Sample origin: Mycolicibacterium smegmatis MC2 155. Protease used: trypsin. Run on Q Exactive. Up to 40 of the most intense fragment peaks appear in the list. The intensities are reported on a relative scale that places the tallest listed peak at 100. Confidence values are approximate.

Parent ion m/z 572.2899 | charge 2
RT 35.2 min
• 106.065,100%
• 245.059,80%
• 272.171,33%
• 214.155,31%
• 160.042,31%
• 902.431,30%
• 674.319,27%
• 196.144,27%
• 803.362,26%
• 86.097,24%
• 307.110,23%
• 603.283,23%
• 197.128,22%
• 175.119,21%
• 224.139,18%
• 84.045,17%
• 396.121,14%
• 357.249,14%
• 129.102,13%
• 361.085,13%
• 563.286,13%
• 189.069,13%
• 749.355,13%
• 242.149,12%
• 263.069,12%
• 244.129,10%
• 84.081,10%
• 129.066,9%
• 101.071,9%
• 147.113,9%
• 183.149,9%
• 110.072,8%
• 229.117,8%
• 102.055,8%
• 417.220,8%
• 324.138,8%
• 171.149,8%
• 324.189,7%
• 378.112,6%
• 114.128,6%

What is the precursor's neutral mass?
It is 1142.565 Da, since (m/z − 1.00728) × 2 gives that value.

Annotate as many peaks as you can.
y1 175.119; y3 417.220; y5 603.283; y6 674.319; y7 803.362; y8 902.431; b2 242.149; b2-H2O 224.139; b3-NH3 324.189; a1 101.071; a2 214.155; parent-H2O++ 563.286; E-H2O immonium 84.045; L/I immonium 86.097; E immonium 102.055

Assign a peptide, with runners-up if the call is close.
QLVEAGEQNR [high]

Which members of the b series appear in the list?
b2.

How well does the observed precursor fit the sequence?
The calculated m/z comes out at 572.2913, for an error of -2.4 ppm.